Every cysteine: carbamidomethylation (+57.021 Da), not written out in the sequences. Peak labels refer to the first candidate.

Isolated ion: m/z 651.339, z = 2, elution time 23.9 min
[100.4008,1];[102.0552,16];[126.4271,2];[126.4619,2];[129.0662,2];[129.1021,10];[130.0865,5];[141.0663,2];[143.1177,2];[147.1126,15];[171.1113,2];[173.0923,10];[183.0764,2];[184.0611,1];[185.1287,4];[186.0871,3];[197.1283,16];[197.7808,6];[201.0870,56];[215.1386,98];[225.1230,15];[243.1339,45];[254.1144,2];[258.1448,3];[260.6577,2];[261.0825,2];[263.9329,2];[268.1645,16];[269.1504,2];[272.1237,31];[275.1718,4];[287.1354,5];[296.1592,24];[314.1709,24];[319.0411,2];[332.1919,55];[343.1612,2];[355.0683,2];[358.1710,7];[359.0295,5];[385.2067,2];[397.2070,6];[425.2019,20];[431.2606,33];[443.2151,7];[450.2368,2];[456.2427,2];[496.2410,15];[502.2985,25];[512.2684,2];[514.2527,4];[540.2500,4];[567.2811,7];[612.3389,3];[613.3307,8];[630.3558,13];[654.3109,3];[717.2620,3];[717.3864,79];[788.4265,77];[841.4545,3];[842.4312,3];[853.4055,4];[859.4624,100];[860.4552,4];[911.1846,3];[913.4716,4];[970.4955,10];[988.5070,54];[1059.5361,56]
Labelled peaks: {"147.1126": "y1 +K", "275.1718": "y2 +Q", "332.1919": "y3 +G", "431.2606": "y4 +V", "502.2985": "y5 +A", "630.3558": "y6 +Q", "717.3864": "y7 +S", "788.4265": "y8 +A", "859.4624": "y9 +A", "988.5070": "y10 +E", "1059.5361": "y11 +A", "243.1339": "b2 +EL", "314.1709": "b3 +A", "443.2151": "b4 +E", "514.2527": "b5 +A", "129.1021": "y1-18", "130.0865": "y1-17", "258.1448": "y2-17", "613.3307": "y6-17", "841.4545": "y9-18", "842.4312": "y9-17", "225.1230": "b2-18", "296.1592": "b3-18", "425.2019": "b4-18", "496.2410": "b5-18", "567.2811": "b6-18", "654.3109": "b7-18", "853.4055": "b9-18", "102.0552": "a1", "215.1386": "a2", "143.1177": "int AV-28", "171.1113": "int AV", "173.0923": "int AE-28", "183.0764": "int AE-18", "185.1287": "int LA", "186.0871": "int GQ", "201.0870": "int AE", "254.1144": "int AEA-18", "272.1237": "int AEA", "287.1354": "int ASQ", "343.1612": "int AEAA", "358.1710": "int AASQ", "385.2067": "int LAEA"}
Top candidate: ELAEAASQAVGQK, 99%
PTMs: none
Theoretical neutral mass: 1300.6623 Da
Bond coverage: 11 of 12
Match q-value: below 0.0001
Species: Sordaria macrospora
Neutral mass: 1300.663 Da
Residues the ladder does not order: E1-L2

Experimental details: The sample was taken from Sordaria macrospora. The proteins had been digested by trypsin.